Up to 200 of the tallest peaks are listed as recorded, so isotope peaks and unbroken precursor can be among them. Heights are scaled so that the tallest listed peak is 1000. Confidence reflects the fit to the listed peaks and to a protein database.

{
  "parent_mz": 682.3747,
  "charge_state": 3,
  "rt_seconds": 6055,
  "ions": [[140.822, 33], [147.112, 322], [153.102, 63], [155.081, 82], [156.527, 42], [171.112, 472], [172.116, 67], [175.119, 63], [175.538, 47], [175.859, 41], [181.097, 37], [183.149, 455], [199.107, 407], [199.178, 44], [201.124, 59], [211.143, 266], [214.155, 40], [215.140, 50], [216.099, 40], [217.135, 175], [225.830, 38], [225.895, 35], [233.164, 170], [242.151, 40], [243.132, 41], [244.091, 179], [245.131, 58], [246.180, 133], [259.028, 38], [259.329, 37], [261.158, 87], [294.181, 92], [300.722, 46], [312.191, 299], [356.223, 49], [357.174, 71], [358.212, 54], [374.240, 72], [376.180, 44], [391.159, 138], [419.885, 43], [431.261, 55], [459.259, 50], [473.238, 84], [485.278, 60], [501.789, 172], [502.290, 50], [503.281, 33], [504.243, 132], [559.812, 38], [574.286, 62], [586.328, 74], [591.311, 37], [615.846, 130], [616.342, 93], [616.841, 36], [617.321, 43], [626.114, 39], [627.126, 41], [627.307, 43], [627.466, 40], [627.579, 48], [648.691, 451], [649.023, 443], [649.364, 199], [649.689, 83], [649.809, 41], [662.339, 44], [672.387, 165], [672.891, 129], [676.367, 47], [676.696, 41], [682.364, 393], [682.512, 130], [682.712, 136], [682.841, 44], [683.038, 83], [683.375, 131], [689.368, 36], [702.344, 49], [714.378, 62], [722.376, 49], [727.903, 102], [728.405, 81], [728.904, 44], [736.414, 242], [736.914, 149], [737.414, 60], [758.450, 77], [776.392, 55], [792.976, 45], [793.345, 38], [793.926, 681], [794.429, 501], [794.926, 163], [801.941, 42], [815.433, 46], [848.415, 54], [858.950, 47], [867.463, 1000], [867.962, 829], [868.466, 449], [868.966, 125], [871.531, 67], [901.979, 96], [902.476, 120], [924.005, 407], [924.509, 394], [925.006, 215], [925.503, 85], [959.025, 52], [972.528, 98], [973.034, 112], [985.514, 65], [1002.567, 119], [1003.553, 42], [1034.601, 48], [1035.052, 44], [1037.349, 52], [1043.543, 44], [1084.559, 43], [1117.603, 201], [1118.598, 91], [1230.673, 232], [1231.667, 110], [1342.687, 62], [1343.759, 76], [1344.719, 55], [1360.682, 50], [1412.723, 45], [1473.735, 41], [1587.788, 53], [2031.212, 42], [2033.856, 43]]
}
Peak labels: 147.112: y1, 171.112: a2, 172.116: a2 M+1, 181.097: b2-H2O, 183.149: int PL-CO, 199.107: b2, 211.143: int PL, 214.155: int QI-CO, 216.099: int DQ-CO, 217.135: int ML-CO, 233.164: int LF-CO, 242.151: int QI, 244.091: int DQ, 245.131: int ML, 246.180: y2, 261.158: int LF, 294.181: b3-H2O, 312.191: b3, 357.174: int DQI, 358.212: int PLF, 374.240: y3, 391.159: int FDQ, 431.261: a4, 459.259: b4, 473.238: int PLFD, 501.789: y8++, 502.290: y8++ M+1, 503.281: y4, 504.243: int LFDQ, 574.286: b5, 615.846: y10++, 616.342: y15+++, 648.691: y16+++, 649.023: y16+++ M+1, 672.387: y11++, 672.891: y11++ M+1, 676.367: p-H2O+++, 676.696: p-H2O+++ M+1, 702.344: b6, 714.378: int PLFDQI, 722.376: b12++, 727.903: y12-NH3++, 728.405: y12-NH3++ M+1, 728.904: y12-NH3++ M+2, 736.414: y12++, 736.914: y12++ M+1, 737.414: y12++ M+2, 758.450: y6, 793.926: y13++, 794.429: y13++ M+1, 794.926: y13++ M+2, 815.433: b7, 858.950: y14-NH3++, 867.463: y14++, 867.962: y14++ M+1, 868.466: y14++ M+2, 868.966: y14++ M+3, 871.531: y7, 924.005: y15++, 924.509: y15++ M+1, 925.006: y15++ M+2, 925.503: y15++ M+3, 972.528: y16++, 973.034: y16++ M+1, 1002.567: y8, 1043.543: b9, 1117.603: y9, 1118.598: y9 M+1, 1230.673: y10, 1231.667: y10 M+1, 1343.759: y11
Top hit: TPLFDQIIDMLRVEQVK
Probability correct: 0.99
Elemental formula: C92H153N23O27S
Theoretical neutral mass: 2044.1027 Da
Cleavages seen: 16 of 16
Protein match: Delta-1-pyrroline-5-carboxylate synthase (ALDH18A1, P54886)
Protein positions: 627-643
Taxon: Homo sapiens
Precursor neutral mass: 2044.102 Da

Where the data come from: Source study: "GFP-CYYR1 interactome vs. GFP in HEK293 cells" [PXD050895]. The biological source of the sample is Homo sapiens. The sample: strain: HEK293; material: cell lysate; extract: GFP-Trap affinity pull-down. Enzyme: trypsin. The instrument was Q Exactive HF-X, and the fragmentation method was HCD.